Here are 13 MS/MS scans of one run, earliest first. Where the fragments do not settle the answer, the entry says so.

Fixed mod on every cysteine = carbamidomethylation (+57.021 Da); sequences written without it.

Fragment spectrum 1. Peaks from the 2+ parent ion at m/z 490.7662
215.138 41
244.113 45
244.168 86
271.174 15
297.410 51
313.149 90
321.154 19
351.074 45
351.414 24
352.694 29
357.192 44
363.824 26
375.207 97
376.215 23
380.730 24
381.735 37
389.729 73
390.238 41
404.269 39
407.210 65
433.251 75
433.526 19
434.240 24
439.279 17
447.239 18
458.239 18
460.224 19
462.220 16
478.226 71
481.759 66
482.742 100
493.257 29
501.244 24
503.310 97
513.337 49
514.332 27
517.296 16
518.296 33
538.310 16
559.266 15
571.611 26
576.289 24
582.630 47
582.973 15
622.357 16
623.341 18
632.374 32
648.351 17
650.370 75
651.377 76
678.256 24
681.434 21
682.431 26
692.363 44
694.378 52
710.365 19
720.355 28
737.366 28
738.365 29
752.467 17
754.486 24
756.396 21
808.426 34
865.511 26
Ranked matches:
* DSKFKMPK, secure
Ions assigned: y2 244.17, b3-H2O 313.15, y3 375.21, y6++ 389.73, internal-KFK 404.27, internal-FKM 407.21, y7++ 433.25, b4-H2O 460.22, b4 478.23, parent-H2O++ 481.76, y4 503.31, y5 650.37, b6 737.37, y7 865.51

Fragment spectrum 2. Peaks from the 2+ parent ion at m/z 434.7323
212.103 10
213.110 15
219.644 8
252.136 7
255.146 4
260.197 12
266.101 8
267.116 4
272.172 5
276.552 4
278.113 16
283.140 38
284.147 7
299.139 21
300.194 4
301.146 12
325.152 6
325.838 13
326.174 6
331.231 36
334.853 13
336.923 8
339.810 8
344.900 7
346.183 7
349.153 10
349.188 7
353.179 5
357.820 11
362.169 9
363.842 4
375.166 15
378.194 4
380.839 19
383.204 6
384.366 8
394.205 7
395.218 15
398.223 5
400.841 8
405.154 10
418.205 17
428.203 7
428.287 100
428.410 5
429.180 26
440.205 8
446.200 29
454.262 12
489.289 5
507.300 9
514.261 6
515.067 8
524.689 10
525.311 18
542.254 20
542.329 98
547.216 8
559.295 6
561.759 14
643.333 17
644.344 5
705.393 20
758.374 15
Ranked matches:
* YYNAPLK, probable
Ions assigned: y2 260.20, internal-NAP 283.14, a2 299.14, internal-YNA 349.15, y4 428.29, y5-NH3 525.31, y5 542.33, y6 705.39

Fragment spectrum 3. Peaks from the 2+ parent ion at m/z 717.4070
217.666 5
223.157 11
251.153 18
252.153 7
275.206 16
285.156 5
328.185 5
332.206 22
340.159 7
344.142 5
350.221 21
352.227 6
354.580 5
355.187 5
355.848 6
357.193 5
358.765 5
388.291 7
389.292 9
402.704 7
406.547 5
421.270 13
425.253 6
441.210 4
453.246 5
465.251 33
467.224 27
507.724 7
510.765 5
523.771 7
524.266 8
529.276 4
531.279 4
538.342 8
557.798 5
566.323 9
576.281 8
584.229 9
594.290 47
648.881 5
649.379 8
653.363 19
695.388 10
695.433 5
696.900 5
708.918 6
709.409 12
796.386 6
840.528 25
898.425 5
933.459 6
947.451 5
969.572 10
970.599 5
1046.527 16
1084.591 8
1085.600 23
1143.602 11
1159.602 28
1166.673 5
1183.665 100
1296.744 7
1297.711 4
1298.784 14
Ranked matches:
* HLVDEPQNLIKK, secure
Ions assigned: a2 223.16, b2 251.15, y2 275.21, internal-LVD 328.19, b3-H2O 332.21, internal-PQN 340.16, internal-VDE 344.14, b3 350.22, y3 388.29, internal-PQNL 453.25, b4 465.25, b8++ 467.22, b9++ 523.77, b5-H2O 576.28, b5 594.29, y11++ 648.88, y11++ isotope 649.38, y7 840.53, b8 933.46, y8 969.57, b9 1046.53, y9 1084.59, b10 1159.60, y10 1183.67, y11 1296.74

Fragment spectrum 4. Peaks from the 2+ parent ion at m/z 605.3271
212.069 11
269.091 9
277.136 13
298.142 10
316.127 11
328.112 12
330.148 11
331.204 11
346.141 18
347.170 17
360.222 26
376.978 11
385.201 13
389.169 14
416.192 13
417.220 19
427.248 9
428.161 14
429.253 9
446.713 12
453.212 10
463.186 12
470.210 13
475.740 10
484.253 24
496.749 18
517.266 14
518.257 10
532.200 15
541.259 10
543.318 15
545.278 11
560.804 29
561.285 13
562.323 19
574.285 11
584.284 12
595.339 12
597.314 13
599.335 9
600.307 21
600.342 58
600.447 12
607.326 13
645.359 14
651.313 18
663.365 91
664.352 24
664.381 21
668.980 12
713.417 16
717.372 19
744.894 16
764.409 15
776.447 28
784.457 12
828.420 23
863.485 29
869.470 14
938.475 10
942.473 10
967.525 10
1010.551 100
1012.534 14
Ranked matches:
* AQFSITTTNVK, secure
Ions assigned: b3-NH3 330.15, b3 347.17, y3 360.22, b4-H2O 416.19, y10-H2O++ 560.80, y10-NH3++ 561.29, y5 562.32, y6-H2O 645.36, y6 663.37, y7 776.45, y8 863.49, y9 1010.55

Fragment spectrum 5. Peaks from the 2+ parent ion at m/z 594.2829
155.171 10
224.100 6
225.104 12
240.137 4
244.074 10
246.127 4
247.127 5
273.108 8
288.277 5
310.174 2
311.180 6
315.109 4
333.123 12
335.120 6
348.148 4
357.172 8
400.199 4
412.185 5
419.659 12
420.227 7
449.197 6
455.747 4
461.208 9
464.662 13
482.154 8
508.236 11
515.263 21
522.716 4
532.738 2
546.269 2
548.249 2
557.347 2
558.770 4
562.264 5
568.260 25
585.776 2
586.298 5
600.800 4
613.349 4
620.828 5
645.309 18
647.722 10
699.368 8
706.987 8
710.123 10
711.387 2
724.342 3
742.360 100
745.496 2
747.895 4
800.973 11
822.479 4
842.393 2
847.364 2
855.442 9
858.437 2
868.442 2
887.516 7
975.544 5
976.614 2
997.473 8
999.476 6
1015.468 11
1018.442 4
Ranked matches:
* ATCLPMFGYK, secure
Ions assigned: y2 310.17, b3-H2O 315.11, b3 333.12, y8++ 508.24, y9++ 558.77, parent-NH3++ 585.78, y5 645.31, y6 742.36, y7 855.44, y8 1015.47

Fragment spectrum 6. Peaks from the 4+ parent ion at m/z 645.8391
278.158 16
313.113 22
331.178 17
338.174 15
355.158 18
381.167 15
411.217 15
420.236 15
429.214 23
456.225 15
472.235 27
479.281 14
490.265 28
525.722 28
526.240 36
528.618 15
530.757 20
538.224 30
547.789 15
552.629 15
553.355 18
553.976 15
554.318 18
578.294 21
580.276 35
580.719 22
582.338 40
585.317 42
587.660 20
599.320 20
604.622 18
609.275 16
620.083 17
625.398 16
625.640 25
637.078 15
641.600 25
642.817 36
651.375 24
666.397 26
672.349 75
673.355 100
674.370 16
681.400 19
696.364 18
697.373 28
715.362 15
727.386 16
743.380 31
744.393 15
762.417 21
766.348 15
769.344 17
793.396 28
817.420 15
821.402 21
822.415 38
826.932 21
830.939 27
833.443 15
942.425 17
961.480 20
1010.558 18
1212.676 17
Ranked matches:
* LALFHVEQGKSLEEAANASLGHMK, probable
Ions assigned: y2 278.16, y8++ 429.21, y9-NH3++ 456.23, y4 472.24, b5 582.34, y5 585.32, y6 672.35, b6 681.40, y7 743.38, y15++ 793.40, b15++ 826.93

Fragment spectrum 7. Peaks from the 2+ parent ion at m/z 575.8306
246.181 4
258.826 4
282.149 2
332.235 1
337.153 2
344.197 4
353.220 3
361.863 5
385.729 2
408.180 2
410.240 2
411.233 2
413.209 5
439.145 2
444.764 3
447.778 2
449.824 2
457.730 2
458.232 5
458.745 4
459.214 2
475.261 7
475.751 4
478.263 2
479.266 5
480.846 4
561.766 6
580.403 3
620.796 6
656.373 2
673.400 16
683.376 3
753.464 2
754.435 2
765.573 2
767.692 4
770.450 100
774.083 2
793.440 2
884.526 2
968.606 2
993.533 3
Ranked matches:
* (-17.03)-QGLVPVVNSVR, probable
Ions assigned: b3 282.15, y3-NH3 344.20, y7++ 385.73, internal-PVVN 410.24, y4-NH3 458.23, y4 475.26, b5 478.26, y6-NH3 656.37, y6 673.40, y7 770.45

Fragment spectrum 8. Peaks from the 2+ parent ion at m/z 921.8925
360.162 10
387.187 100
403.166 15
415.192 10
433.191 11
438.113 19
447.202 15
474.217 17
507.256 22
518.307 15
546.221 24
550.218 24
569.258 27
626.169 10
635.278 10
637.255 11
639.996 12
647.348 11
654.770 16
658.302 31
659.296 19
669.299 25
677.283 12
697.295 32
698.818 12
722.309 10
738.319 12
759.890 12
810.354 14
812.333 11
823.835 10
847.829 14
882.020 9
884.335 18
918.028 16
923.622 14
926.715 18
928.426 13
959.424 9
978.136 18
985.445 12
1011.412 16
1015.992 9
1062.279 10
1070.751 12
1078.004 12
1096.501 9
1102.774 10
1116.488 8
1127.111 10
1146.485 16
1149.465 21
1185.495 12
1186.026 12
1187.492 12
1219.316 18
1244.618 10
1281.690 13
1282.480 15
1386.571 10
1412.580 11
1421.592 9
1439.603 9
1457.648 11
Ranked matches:
* FTDFWESASNPSSPEAA, probable
Ions assigned: y4 387.19, y5 474.22, internal-PSSPEA 569.26, y7 658.30, a5 669.30, b5 697.30, y12 1146.49

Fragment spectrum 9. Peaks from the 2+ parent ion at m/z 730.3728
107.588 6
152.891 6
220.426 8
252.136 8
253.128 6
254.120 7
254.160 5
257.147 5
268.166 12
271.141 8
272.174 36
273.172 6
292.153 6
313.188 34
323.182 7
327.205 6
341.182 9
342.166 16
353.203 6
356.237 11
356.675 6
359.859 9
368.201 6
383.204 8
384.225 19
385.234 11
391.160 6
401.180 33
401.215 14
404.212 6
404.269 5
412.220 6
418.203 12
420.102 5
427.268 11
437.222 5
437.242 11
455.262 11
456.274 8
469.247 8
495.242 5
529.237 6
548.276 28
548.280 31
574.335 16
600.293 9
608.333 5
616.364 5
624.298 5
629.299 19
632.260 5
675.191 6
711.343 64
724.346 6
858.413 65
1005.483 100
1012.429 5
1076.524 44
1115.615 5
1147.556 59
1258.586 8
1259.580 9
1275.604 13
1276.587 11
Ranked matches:
* AIQAAFFYFEPR, secure
Ions assigned: y2-H2O 254.16, internal-QAA 271.14, y2 272.17, b3 313.19, y3-H2O 383.20, b4 384.23, y3 401.22, a5 427.27, b5 455.26, y4 548.28, y10-H2O++ 629.30, y5 711.34, y6 858.41, y7 1005.48, y8 1076.52, y9 1147.56, y10-NH3 1258.59, y10-NH3 isotope 1259.58, y10 1275.60

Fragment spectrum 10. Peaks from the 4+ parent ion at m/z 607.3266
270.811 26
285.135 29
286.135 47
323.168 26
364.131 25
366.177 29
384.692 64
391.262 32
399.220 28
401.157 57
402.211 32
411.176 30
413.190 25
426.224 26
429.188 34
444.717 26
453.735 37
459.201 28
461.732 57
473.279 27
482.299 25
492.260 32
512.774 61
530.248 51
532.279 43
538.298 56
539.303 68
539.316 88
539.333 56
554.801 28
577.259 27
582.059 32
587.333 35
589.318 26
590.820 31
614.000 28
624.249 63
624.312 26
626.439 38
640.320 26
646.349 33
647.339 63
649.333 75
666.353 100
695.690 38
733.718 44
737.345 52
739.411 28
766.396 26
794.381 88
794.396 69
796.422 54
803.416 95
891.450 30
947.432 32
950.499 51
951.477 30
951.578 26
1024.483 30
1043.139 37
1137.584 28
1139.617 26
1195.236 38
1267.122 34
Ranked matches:
* TKLEDHLEGIINIFHQYSIR, probable
Ions assigned: y6++ 402.21, y8++ 532.28, y4 538.30, y9++ 589.32, y15+++ 614.00, y5-NH3 649.33, y5 666.35, y6 803.42, y7 950.50

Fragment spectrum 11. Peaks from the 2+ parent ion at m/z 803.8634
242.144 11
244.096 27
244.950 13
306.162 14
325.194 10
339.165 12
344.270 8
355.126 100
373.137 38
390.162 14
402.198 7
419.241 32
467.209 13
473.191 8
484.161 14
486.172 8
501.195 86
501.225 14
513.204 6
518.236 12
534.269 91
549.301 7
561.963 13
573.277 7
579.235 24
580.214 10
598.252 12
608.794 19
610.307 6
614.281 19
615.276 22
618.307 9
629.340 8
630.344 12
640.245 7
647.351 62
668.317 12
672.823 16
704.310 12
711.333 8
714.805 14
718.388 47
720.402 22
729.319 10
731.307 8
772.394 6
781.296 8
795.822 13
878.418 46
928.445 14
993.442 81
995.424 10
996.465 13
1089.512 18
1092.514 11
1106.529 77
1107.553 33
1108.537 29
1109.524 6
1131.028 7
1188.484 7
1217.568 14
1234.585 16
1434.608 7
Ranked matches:
* (+42.01)-SDQQLDCALDLMR, secure
Ions assigned: y2 306.16, b3-H2O 355.13, b3 373.14, y3 419.24, b4-NH3 484.16, b4 501.20, y4 534.27, y10-H2O++ 608.79, b5 614.28, y5-H2O 629.34, y5 647.35, y11-H2O++ 672.82, y6 718.39, y7 878.42, y8 993.44, y9-NH3 1089.51, y9 1106.53, b10 1188.48, y10-NH3 1217.57, y10 1234.59

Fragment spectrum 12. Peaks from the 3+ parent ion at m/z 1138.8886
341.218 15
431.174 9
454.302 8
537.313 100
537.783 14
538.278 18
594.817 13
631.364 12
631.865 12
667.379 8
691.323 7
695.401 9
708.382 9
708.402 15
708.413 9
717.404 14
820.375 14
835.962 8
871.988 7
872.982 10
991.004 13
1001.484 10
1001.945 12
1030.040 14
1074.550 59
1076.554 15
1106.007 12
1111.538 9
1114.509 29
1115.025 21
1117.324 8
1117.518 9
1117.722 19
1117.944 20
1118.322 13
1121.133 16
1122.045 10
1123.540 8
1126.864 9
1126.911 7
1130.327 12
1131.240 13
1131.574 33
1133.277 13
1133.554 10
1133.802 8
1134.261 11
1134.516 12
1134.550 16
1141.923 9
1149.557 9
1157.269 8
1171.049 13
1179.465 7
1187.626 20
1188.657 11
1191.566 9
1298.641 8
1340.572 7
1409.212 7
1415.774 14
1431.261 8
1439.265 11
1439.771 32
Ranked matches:
* TAEEFLEQMNYSTNTQIQVLPEGGETPIFK, uncertain
Ions assigned: b4 431.17, y10++ 537.78, b6 691.32, b7 820.38, y19++ 1030.04, y10 1074.55, y11 1187.63

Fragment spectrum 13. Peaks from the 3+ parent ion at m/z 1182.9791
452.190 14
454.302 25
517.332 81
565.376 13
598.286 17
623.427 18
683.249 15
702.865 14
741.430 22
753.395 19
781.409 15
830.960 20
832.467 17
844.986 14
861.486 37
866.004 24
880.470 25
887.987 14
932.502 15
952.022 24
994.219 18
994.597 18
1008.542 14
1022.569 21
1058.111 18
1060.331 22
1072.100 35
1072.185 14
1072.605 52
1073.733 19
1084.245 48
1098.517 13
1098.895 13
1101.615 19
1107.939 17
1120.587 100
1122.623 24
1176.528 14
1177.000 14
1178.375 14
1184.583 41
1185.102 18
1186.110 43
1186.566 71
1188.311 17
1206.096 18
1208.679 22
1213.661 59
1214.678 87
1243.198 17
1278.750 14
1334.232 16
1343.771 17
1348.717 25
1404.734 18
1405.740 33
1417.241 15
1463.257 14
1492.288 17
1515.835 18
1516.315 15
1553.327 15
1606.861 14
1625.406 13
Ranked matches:
* LIAPVAGEEGAIPNNKITVVGVGQVGMACAISILGK, probable
Ions assigned: y5 517.33, b6 565.38, y14++ 702.87, y8 861.49, b9 880.47, b11 1008.54, b21++ 1022.57, b22++ 1072.10, b22++ isotope 1072.61, y11 1120.59, parent-H2O+++ 1177.00, y24++ 1213.66, y27++ 1334.23, y14 1404.73, y29++ 1463.26, b31++ 1515.84, b33-H2O++ 1606.86

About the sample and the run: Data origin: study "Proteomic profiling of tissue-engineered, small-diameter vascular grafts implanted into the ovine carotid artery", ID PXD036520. Sample origin: Ovis aries. Proteomic profiling of biodegradable small-diameter tissue-engineered vascular grafts explanted from the sheep carotid artery after long-term implantation, to find molecular signatures of graft remodelling or failure. Grafts are compared with intact contralateral carotid arteries from the same animals. Proteolysis: trypsin. The measurements were made on timsTOF Pro.